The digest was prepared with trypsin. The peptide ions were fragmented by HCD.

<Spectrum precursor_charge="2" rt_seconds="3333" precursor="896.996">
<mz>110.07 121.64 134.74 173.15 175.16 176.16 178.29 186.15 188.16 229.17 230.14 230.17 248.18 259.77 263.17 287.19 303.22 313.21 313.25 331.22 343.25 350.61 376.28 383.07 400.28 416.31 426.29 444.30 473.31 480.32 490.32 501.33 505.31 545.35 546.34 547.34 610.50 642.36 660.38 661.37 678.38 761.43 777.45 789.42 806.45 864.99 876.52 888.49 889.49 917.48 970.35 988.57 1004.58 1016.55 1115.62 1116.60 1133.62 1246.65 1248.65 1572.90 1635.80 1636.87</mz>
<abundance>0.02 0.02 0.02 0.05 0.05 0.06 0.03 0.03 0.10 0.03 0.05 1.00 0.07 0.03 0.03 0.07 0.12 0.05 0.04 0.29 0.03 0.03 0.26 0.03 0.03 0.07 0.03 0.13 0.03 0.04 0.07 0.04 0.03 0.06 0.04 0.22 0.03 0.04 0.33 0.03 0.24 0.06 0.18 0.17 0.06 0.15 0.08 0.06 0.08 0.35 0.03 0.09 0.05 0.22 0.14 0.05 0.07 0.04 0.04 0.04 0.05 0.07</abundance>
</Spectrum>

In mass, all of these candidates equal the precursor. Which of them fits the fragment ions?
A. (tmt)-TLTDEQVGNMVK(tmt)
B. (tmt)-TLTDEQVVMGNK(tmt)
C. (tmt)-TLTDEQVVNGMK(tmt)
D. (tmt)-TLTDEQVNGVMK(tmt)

Answer: B
Ion types: b and y; matched: 13 for A, 18 for B, 15 for C and 13 for D.

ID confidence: 0.99
What each peak is: whole tag 230.17; a1 303.22; b1 331.22; y1 376.28; a2 416.31; b2-H2O 426.29; b2 444.30; y2 490.32; b3 545.35; y3 547.34; b4 660.38; y4 678.38; y5 777.45; b5 789.42; y6 876.52; p-NH3 2+ 888.49; a6 889.49; b6 917.48; y7 1004.58; b7 1016.55; b8 1115.62; y8-NH3 1116.60; y8 1133.62; b9 1246.65; y9 1248.65